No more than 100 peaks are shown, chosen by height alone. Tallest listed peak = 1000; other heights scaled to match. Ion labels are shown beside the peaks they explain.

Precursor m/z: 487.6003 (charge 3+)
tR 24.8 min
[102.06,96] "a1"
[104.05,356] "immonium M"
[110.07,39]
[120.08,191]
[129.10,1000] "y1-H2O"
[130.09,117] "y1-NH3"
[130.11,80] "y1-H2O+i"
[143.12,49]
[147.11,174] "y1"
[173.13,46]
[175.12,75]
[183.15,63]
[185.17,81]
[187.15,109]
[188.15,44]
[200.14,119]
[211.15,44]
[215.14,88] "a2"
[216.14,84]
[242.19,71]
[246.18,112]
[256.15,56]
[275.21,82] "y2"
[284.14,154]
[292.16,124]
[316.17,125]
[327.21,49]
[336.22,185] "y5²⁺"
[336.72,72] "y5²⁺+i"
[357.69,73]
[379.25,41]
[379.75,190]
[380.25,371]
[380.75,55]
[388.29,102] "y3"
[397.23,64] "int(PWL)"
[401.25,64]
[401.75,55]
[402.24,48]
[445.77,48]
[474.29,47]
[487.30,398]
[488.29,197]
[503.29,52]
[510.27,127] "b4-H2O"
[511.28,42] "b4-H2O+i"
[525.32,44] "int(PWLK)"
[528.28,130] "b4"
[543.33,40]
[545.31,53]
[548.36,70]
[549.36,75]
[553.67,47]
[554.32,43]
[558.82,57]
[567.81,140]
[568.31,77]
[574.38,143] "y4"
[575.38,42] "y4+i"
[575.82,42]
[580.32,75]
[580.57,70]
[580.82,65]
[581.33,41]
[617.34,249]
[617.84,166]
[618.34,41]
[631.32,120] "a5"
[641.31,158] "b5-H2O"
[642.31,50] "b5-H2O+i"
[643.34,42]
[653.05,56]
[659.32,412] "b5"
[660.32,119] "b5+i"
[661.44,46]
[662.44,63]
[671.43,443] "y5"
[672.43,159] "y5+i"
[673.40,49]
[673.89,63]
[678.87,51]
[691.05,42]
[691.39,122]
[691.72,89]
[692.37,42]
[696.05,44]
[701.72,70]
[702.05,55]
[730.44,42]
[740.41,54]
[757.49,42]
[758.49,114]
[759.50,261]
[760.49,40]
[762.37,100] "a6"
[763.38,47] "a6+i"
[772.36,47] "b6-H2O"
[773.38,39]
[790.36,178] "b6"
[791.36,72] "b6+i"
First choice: ELREMMPWLKK
Match confidence: 99%
PTMs: none | Formula: C66H109N17O16S2 | Calculated mass: 1459.7680 Da | Protein: Ketol-acid reductoisomerase (NADP(+)) (ilvC, A0A8S0XBV1) | Organism: Acididesulfobacillus acetoxydans | Neutral mass: 1459.779 Da

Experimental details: The sample was obtained from Acididesulfobacillus acetoxydans. Sample conditions: strain: DSM 29876; material: cells; medium: anoxic basal medium with glycerol and yeast extract; time: mid-exponential phase; treatment: sulfate as electron acceptor (20 mM sulfate). The sample was digested using trypsin. Data were collected with HCD fragmentation on Orbitrap Exploris 480.